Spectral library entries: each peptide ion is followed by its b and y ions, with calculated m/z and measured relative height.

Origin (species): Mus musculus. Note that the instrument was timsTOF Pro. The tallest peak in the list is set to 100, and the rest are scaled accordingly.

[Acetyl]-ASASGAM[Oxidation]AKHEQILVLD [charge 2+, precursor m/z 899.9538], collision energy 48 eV
346.197  46 y3
359.156  81 b4
416.178  65 b5
487.215  74 b6
634.250  61 b7
700.424  94 y6
705.287  100 b8
1099.484  57 b11

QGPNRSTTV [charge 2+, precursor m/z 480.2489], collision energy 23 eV
320.182  47 y3
397.183  34 b4
407.214  41 y4
553.284  19 b5
563.315  53 y5
640.316  37 b6
677.358  41 y6
741.364  9 b7
774.410  100 y7
831.432  47 y8
842.411  40 b8

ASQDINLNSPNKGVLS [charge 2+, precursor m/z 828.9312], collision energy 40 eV
402.162  72 b4
503.319  48 y5
515.246  79 b5
617.362  49 y6
629.289  89 b6
714.414  100 y7
742.373  9 b7
801.446  10 y8
856.416  54 b8
915.489  40 y9
943.448  22 b9
1028.573  41 y10

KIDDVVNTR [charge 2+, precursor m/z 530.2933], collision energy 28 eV
357.213  41 b3
390.210  38 y3
472.240  14 b4
489.278  18 y4
571.309  25 b5
588.346  45 y5
670.377  16 b6
703.373  60 y6
784.420  15 b7
818.400  100 y7
931.484  65 y8

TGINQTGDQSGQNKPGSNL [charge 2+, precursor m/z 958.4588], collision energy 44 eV
386.203  94 b4
487.251  85 y5
514.262  49 b5
615.310  100 b6
615.346  10 y6
672.331  11 b7
729.389  68 y7
787.358  50 b8
857.448  31 y8
914.469  27 y9
1001.501  48 y10
1002.449  25 b10